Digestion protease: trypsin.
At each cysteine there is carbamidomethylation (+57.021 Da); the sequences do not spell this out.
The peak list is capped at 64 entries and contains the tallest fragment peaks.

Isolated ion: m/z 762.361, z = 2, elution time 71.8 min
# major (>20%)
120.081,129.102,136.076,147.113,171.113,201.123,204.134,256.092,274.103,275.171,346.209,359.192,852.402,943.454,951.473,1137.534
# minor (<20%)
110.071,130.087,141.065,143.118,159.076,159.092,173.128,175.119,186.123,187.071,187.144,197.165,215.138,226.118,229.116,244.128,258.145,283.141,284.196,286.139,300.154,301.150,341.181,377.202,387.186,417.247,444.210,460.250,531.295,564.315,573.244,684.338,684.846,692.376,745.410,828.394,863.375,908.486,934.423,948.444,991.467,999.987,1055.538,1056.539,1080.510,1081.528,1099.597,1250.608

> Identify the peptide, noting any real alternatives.
1) ASN(+0.98)IGEVCQFAAAGK (confidence 99%)

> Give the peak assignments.
129.102 → y1-H2O
1137.534 → y11
274.103 → b3
852.402 → y8
256.092 → b3-H2O
201.123 → int N(+0.98)I-CO
951.473 → y9
204.134 → y2
359.192 → a4
147.113 → y1
346.209 → y4
275.171 → y3
120.081 → Imm-F
171.113 → int IG
564.315 → y6
417.247 → y5
1080.510 → y10
143.118 → int IG-CO
130.087 → y1-NH3
692.376 → y7
229.116 → int N(+0.98)I
573.244 → b6
300.154 → int IGE
159.076 → b2
187.071 → int GE
141.065 → b2-H2O
286.139 → int N(+0.98)IG
186.123 → y2-H2O
387.186 → b4
444.210 → b5
258.145 → y3-NH3
1250.608 → y12